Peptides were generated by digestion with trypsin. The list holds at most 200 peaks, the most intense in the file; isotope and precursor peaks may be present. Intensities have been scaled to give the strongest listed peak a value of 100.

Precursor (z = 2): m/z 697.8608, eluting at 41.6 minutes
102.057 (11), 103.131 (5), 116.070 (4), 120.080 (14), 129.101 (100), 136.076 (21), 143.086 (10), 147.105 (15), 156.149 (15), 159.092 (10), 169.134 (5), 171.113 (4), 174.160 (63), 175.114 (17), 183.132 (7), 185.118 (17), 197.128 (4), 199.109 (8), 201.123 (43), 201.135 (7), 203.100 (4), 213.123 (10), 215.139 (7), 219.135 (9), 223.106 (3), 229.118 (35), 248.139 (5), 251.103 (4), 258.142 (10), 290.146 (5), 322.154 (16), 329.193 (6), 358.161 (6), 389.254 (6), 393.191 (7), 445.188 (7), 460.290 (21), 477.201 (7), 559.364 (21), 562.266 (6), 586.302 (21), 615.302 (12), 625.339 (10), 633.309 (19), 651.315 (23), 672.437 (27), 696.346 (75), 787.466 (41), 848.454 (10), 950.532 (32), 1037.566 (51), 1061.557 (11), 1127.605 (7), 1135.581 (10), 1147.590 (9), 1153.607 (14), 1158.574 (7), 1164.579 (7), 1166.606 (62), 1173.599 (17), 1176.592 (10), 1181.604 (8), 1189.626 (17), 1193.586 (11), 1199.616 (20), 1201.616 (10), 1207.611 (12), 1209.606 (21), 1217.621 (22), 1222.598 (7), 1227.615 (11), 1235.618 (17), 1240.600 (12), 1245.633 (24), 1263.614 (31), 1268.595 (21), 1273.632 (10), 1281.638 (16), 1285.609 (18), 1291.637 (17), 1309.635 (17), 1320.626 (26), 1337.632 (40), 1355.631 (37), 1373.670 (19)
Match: VEESYDLVATLR
Match probability: 99%
Mods: none
Calculated monoisotopic mass: 1393.7089 Da
Precursor error: -1.3 ppm
Intensity explained: 26%
Backbone bonds with an ion: 8 of 11
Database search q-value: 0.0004
Measured neutral mass: 1393.707 Da
Order not shown by the fragments: V1-E2, T10-R12
Assigned peaks:
389.25,y3
460.29,y4
559.36,y5
672.44,y6
787.47,y7
950.53,y8
1037.57,y9
1166.61,y10
229.12,b2
358.16,b3
445.19,b4
201.12,a2
102.06,E immonium
136.08,Y immonium